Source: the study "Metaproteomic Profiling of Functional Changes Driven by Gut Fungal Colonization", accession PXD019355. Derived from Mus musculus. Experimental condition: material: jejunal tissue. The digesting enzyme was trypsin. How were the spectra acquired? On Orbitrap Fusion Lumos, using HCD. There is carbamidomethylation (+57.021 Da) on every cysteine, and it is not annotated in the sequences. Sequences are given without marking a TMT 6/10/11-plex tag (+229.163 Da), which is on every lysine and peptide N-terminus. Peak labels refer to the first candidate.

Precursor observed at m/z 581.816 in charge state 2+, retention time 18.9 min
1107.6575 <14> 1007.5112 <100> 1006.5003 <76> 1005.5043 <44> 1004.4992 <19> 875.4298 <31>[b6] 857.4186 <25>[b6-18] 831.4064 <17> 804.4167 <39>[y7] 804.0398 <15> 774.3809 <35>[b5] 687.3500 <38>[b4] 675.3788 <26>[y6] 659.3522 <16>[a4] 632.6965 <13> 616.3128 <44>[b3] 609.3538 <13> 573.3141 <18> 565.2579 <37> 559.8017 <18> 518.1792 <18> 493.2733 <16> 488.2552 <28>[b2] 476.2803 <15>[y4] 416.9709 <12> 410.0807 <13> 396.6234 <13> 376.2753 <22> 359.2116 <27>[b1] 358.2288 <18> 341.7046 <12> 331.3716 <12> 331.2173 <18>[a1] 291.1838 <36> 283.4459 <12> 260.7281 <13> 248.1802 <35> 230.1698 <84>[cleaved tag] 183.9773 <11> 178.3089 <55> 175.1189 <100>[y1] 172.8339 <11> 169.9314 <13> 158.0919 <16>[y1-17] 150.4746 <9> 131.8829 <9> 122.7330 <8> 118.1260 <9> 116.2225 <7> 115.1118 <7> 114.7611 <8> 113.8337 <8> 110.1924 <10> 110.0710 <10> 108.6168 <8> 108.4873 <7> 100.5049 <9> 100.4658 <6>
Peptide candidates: {"EEQASTIR": 0.99}
Matched intensity: 40%
Bond coverage: 7 of 7
Species: Mus musculus
Observed mass: 1161.617 Da
Peptide ends: one end was not made by the enzyme
Order not fixed by the main ion series: none